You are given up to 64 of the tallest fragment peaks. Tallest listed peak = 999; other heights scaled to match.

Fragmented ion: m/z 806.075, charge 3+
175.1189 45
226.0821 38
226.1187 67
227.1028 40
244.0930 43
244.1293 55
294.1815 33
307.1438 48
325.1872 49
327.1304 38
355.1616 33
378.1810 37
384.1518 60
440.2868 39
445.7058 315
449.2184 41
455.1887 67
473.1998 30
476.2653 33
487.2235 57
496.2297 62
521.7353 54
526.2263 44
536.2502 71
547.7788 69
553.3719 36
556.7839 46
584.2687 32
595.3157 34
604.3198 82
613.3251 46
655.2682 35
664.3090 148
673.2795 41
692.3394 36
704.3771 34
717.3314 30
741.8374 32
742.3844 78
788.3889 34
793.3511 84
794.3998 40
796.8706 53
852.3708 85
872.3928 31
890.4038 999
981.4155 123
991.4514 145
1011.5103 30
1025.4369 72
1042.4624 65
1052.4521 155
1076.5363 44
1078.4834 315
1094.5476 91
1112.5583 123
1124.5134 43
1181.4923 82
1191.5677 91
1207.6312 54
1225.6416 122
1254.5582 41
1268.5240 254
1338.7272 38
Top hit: ENTGAAEKPITILSTPEGASAAC[Carbamidomethyl]K [high]
Explained intensity: 68%; Bonds covered: 15 of 23; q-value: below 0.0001; Measured neutral mass: 2415.203 Da; Order not shown by the fragments: E1-N2, T3-A5, A6-E7, K8-I10, G18-A19, C23-K24
Ions assigned:
175.1189 45 n/a
226.0821 38 b2-H2O
226.1187 67 n/a
227.1028 40 int. PE
244.0930 43 b2
244.1293 55 n/a
294.1815 33 n/a
307.1438 48 y2
325.1872 49 n/a
327.1304 38 b3-H2O
355.1616 33 int. PEGA
378.1810 37 y3
384.1518 60 b4-H2O
440.2868 39 int. KPIT
445.7058 315 y9^2+
449.2184 41 y4
455.1887 67 b5-H2O
473.1998 30 b5
476.2653 33 n/a
487.2235 57 y10-H2O^2+
496.2297 62 y10^2+
521.7353 54 n/a
526.2263 44 b6-H2O
536.2502 71 y5
547.7788 69 b11-H2O^2+
553.3719 36 n/a
556.7839 46 b11^2+
584.2687 32 n/a
595.3157 34 n/a
604.3198 82 b12-H2O^2+
613.3251 46 b12^2+
655.2682 35 b7-H2O
664.3090 148 y7
673.2795 41 b7
692.3394 36 n/a
704.3771 34 b14-H2O^2+
717.3314 30 n/a
741.8374 32 n/a
742.3844 78 n/a
788.3889 34 n/a
793.3511 84 y8
794.3998 40 n/a
796.8706 53 n/a
852.3708 85 n/a
872.3928 31 y9-H2O
890.4038 999 y9
981.4155 123 n/a
991.4514 145 y10
1011.5103 30 b10
1025.4369 72 n/a
1042.4624 65 n/a
1052.4521 155 n/a
1076.5363 44 n/a
1078.4834 315 y11
1094.5476 91 b11-H2O
1112.5583 123 b11
1124.5134 43 n/a
1181.4923 82 n/a
1191.5677 91 y12
1207.6312 54 b12-H2O
1225.6416 122 b12
1254.5582 41 n/a
1268.5240 254 n/a
1338.7272 38 b13

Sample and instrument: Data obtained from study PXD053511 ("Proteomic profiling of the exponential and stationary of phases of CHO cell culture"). The sample was taken from Cricetulus griseus. Sample conditions: strain: CHO-K1GS (non-antibody producing); material: cell pellet; medium: CD FortiCHO with 4 mM L-glutamine; treatment: cycloheximide before harvest; dose: 100 µg/ml for 5 min; time: 96 h (exponential phase). Proteolysis: trypsin. Instrument = Orbitrap Eclipse; fragmentation = HCD.